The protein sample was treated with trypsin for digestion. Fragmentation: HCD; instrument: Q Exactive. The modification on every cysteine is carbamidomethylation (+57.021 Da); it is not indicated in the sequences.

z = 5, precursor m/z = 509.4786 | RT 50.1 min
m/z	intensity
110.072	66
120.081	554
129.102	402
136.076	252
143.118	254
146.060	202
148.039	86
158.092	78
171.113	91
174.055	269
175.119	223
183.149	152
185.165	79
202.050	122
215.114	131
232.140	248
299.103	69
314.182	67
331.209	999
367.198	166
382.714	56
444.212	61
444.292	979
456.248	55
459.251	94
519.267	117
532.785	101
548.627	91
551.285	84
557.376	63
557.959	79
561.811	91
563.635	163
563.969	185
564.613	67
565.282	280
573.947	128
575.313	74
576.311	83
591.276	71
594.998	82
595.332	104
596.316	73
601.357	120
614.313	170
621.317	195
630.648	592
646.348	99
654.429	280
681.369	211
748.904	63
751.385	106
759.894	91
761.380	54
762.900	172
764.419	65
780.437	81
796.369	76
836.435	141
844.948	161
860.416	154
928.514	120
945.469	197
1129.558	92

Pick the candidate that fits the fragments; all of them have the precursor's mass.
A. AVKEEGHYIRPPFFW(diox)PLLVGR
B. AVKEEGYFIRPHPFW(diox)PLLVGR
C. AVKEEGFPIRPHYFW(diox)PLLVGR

C, which is AVKEEGFPIRPHYFW(diox)PLLVGR.

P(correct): 90%
Marked peaks:
* 331.209 = y3
* 444.292 = y4
* 630.648 = b15^3+
* 120.081 = imm F
* 654.429 = y6
* 143.118 = a2
* 136.076 = imm Y
* 232.140 = y2
* 175.119 = y1
* 681.369 = b12^2+
* 945.469 = b15^2+
* 762.900 = b13^2+
* 614.313 = b6
* 836.435 = b14^2+
* 215.114 = y2-NH3
* 601.357 = internal-PIRPH
* 595.332 = y14^3+ iso1
* 171.113 = b2
* 594.998 = y14^3+
* 557.959 = b14^3+
* 158.092 = y1-NH3
* 314.182 = y3-NH3
* 110.072 = imm H
* 764.419 = internal-PIRPHY
* 557.376 = y5
* 444.212 = internal-KEEG
* 761.380 = b7